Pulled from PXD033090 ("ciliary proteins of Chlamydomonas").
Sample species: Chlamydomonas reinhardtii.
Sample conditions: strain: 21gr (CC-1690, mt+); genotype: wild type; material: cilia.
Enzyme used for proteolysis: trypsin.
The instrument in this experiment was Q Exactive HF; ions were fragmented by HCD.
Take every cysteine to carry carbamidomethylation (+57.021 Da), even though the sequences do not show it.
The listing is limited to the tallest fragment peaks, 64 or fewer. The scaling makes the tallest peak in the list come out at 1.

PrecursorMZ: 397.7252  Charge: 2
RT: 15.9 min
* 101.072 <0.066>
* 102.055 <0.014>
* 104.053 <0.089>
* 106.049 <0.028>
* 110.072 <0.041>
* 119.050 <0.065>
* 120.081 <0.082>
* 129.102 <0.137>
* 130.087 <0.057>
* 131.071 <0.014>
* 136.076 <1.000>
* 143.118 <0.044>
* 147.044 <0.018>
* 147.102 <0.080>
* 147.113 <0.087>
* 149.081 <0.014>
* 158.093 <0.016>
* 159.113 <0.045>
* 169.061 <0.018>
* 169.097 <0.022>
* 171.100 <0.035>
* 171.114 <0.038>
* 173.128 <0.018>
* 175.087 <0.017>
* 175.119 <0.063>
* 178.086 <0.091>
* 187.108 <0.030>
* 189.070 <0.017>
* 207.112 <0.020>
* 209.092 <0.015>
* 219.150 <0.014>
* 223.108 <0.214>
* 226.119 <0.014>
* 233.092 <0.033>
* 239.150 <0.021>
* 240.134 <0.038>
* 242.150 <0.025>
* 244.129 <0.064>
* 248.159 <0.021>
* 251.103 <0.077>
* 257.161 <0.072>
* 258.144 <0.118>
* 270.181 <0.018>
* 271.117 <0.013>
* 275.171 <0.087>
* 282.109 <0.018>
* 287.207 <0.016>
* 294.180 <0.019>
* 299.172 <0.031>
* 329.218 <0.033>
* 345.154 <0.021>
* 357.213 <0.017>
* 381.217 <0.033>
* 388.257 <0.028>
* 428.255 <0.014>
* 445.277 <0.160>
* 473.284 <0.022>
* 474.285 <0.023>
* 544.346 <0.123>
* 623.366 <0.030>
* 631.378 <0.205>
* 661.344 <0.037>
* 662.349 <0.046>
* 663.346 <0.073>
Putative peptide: YSVGLQK
Assignment confidence: very strong, 99%
Molecular formula: C36H59N9O11
Calculated monoisotopic mass: 793.4334 Da
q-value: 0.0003
Organism: Chlamydomonas reinhardtii
Measured neutral mass: 793.436 Da
Stretches of unproven order: none
Fragment assignments: 101.072 Imm-Q | 129.102 y1-H2O | 130.087 y1-NH3 | 136.076 Imm-Y | 143.118 GL-CO internal | 147.113 y1 | 159.113 SV-CO internal | 169.097 SV-H2O internal | 171.114 GL internal | 187.108 SV internal | 223.108 a2 | 226.119 SVG-H2O internal | 233.092 b2-H2O | 242.150 LQ internal | 244.129 SVG internal | 251.103 b2 | 257.161 y2-H2O | 258.144 y2-NH3 | 270.181 VGL internal | 275.171 y2 | 299.172 GLQ internal | 357.213 SVGL internal | 388.257 y3 | 428.255 y4-NH3 | 445.277 y4 | 544.346 y5 | 631.378 y6